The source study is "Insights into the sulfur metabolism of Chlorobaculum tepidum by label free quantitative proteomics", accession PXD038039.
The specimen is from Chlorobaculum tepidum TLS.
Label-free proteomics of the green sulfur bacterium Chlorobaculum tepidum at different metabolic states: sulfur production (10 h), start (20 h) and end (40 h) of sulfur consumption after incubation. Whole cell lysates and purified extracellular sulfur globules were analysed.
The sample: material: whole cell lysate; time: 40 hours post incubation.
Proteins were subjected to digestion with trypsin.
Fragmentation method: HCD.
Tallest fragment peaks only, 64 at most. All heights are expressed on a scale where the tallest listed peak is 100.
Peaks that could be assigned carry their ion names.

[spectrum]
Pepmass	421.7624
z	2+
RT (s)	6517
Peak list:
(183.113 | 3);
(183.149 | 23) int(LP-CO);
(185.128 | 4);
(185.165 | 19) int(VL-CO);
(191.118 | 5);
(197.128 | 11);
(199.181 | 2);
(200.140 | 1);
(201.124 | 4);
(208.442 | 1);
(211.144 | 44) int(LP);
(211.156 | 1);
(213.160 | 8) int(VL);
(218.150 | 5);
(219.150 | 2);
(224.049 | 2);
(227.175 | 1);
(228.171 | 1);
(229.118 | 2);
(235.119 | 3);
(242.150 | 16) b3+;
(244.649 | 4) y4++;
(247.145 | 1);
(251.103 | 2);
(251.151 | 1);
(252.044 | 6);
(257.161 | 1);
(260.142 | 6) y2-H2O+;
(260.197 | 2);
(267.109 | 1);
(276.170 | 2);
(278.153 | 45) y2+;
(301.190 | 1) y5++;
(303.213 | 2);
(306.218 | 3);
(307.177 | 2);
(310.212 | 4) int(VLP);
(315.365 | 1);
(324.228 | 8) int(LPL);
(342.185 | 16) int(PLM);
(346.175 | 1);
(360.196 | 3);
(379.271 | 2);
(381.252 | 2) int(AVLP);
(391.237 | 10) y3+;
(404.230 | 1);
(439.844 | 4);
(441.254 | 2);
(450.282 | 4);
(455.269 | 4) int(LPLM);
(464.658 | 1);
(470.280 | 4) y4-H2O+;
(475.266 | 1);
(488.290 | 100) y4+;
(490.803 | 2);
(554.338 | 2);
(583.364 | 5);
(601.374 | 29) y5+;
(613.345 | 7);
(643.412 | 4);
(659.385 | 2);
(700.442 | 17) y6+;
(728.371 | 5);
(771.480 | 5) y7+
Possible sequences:
#1 AAVLPLMK [99%]
Molecular formula: C39H71N9O9S
Mass error: +0.8 ppm
Protein match: Glycine--tRNA ligase (glyQS, Q8KAB1)
Position in protein: 379-386
Organism: Chlorobaculum tepidum
Measured neutral mass: 841.510 Da
Stretches of unproven order: M7-K8